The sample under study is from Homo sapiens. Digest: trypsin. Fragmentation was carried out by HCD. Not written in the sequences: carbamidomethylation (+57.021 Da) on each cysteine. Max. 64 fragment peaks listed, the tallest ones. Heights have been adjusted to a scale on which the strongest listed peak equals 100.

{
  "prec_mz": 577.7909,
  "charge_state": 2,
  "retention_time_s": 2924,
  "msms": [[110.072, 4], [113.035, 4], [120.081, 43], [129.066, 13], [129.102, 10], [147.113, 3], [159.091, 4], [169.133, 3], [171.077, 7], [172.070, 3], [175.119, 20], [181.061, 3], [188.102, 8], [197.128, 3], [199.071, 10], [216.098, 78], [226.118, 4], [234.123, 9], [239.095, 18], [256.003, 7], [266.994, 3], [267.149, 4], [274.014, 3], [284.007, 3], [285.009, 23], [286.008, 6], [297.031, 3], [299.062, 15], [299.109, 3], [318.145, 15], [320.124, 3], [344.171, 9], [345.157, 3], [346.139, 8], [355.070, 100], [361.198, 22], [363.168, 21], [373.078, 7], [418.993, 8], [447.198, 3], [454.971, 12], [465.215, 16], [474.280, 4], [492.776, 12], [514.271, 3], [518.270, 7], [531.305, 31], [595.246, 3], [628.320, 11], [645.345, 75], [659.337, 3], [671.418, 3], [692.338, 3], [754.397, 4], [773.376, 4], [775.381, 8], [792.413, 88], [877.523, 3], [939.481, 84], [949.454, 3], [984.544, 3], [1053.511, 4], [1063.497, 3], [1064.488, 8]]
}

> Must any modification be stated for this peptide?
No, none to report.

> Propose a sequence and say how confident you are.
TNFFNGIWR
Certainty: confident

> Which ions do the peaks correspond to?
y1 at 175.12, y2 at 361.20, y3 at 474.28, y4 at 531.31, y5 at 645.35, y6 at 792.41, y7 at 939.48, b2 at 216.10, b3 at 363.17, y2-NH3 at 344.17, y5-NH3 at 628.32, y6-NH3 at 775.38, b2-NH3 at 199.07, b3-H2O at 345.16, b3-NH3 at 346.14, a2 at 188.10, internal NG at 172.07, immonium F at 120.08, immonium W at 159.09